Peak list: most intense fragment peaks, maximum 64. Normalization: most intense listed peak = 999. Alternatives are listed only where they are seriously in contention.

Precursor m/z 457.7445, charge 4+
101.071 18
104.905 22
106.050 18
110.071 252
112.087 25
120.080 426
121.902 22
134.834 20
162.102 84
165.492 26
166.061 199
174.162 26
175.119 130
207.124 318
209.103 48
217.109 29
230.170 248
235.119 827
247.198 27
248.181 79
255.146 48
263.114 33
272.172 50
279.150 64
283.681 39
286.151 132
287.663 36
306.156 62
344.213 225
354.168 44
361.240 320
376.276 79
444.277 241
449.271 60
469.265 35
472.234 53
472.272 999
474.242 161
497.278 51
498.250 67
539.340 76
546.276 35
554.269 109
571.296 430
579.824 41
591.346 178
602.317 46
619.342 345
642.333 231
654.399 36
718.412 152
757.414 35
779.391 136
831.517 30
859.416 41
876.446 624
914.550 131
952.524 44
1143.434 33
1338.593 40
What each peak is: 101.071 immonium Q, 110.071 immonium H, 112.087 immonium R-NH3, 120.080 immonium F, 175.119 y1, 207.124 int. PH-CO, 209.103 int. HA, 230.170 cleaved tag, 235.119 int. PH, 286.151 y5++, 306.156 int. PHA, 344.213 b1, 444.277 a2, 472.272 b2, 474.242 y4, 554.269 y5-NH3, 571.296 y5, 591.346 a3, 602.317 b3-NH3, 619.342 b3, 642.333 y6, 718.412 b4, 779.391 y7, 859.416 y8-NH3, 876.446 y8, 952.524 b6
Sequence: (tmt)-NQFVPHPHAPGNQR (99%)
Mods: a TMT 6/10/11-plex tag on the N-terminus
Precursor mass error: -0.1 ppm
Cleavages seen: 10 of 13
Protein's organism: Canis lupus
Residues the ladder does not order: P5-H6, G11-Q13

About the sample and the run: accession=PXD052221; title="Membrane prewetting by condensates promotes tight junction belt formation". Origin (species): Canis lupus familiaris. Recorded for this sample: strain: MDCK-II. The protease used was trypsin. The spectra were recorded on Orbitrap Fusion Lumos.